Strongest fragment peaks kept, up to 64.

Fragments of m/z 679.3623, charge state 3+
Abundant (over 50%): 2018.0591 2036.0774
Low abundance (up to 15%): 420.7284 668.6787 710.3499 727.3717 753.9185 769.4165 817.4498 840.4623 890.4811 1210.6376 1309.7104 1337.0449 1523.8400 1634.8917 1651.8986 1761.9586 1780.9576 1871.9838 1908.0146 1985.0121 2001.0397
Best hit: QQQQK[hydroxyisobutyryl]VQELAHELATAK, strong, 90%
Monoisotopic mass: 2035.0698 Da
Precursor mass error: -2.3 ppm
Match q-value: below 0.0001
Source protein: Peroxisomal membrane protein PEX14 (Pex14, Q9R0A0)
Protein's organism: Mus musculus
Measured neutral mass: 2035.065 Da
Order taken from the database: Q7-L9, H11-K17
Assignments:
420.7284	y8++
710.3499	b5-NH3+
727.3717	b5+
769.4165	y7+
817.4498	y14-H2O++
840.4623	y8+
890.4811	y15++
1210.6376	y11+
1309.7104	y12+
1523.8400	y13+
1651.8986	y14+
1761.9586	y15-H2O+
1908.0146	y16+
2036.0774	parent+

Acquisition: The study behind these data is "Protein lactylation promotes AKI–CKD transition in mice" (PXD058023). The material is from Mus musculus. Sample conditions: material: kidney. The digest was prepared with trypsin. Instrument = timsTOF Pro. The software merged each recognised isotope cluster into one peak at charge 1.